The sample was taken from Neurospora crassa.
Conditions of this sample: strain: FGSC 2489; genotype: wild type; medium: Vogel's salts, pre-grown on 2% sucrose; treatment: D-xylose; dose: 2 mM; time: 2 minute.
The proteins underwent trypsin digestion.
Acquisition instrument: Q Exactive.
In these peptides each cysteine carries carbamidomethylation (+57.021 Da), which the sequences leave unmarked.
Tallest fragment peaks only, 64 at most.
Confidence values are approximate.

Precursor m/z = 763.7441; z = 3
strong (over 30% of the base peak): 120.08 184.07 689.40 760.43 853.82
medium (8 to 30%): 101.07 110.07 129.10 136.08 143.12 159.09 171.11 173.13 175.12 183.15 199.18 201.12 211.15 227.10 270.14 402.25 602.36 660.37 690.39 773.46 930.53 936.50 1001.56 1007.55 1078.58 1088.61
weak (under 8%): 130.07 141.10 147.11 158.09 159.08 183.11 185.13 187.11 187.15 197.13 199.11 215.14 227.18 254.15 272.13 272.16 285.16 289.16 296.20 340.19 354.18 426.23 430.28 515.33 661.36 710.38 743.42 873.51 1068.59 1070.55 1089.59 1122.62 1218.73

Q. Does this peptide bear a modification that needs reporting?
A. No, nothing to report.

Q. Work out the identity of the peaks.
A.
  175.12 y1 +R
  289.16 y2 +N
  402.25 y3 +L
  515.33 y4 +L
  602.36 y5 +S
  689.40 y6 +S
  760.43 y7 +A
  873.51 y8 +I
  930.53 y9 +G
  1001.56 y10 +A
  1088.61 y11 +S
  285.16 b3 +VGQ
  158.09 y1-NH3
  272.13 y2-NH3
  743.42 y7-NH3
  354.18 b4-H2O
  710.38 b8-H2O
  1070.55 b11-H2O
  129.10 a2
  254.15 int LSA-H2O
  272.16 int LSA
  101.07 immonium Q
  159.09 immonium W

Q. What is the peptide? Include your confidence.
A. VGQSVSGLWSSLSAGIASSLLNR
Probability correct: 0.99
Alternative assignments: none

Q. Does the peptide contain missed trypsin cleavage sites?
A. None were missed.

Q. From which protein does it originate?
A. DDHD domain-containing protein (NCU12114, V5IL12), residues 818 to 840.

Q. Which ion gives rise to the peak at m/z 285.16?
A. Peak at m/z 285.16, assigned b3: the first 3 residues (VGQ), charge 1+.